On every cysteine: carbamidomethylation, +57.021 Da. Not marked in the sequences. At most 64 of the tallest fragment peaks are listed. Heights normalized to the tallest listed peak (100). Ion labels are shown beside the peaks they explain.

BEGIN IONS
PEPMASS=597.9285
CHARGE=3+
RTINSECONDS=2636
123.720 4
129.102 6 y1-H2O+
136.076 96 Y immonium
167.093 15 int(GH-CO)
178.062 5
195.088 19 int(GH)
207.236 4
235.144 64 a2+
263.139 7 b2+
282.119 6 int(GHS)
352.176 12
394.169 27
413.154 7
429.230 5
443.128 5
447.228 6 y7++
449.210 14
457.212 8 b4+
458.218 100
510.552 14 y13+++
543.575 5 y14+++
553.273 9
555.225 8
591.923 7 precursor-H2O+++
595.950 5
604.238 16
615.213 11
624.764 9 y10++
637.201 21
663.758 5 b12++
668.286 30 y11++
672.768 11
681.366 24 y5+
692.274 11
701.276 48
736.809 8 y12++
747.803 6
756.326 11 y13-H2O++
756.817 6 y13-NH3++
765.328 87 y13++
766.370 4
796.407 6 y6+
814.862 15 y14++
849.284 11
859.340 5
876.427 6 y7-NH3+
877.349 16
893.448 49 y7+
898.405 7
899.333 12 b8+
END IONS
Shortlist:
  YVGHSMSDPDSQYRK with a sodium ion in place of a proton (+21.982 Da) (unlocalised): 0.90
Observed mass: 1790.764 Da

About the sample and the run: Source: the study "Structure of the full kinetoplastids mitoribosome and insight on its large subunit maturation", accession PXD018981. Species listed for the study: Leishmania tarentolae and Trypanosoma cruzi cruzi. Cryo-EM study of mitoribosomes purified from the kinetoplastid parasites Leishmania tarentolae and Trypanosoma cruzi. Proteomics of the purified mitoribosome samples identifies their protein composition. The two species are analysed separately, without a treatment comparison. The digesting enzyme was trypsin. Instrument = Q Exactive.